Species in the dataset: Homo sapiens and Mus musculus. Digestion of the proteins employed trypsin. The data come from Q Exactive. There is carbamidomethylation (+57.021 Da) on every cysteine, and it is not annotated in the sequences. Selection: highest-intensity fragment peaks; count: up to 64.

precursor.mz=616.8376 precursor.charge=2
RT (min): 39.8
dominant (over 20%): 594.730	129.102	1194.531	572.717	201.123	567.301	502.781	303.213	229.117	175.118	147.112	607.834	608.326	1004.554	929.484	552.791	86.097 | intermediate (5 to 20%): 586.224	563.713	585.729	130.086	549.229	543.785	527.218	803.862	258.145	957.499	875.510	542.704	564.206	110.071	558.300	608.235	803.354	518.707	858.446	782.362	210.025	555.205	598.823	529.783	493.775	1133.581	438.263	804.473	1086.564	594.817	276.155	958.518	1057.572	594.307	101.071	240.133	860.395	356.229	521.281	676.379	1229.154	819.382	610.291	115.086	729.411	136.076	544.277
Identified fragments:
147.11	y1 +K
276.16	y2 +E
676.38	y5 +RIM
804.47	y6 +K
875.51	y7 +A
438.26	y7(2+)
1004.55	y8 +E
502.78	y8(2+)
567.30	y9(2+) +E
229.12	b2 +VE
1086.56	b9
543.79	b9(2+)
129.10	y1-18
130.09	y1-17
258.15	y2-18
493.78	y8-18(2+)
558.30	y9-18(2+)
201.12	a2
607.83	precursor-18(2+)
608.33	precursor-17(2+)
86.10	imm(L/I)
First choice: VEEAKRIMEK (99%)
Chemical formula: C52H93N15O17S | Monoisotopic mass: 1231.6595 Da | Error: +1.0 ppm | Bond coverage: 7 of 9 | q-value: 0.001 | Order taken from the database: R6-M8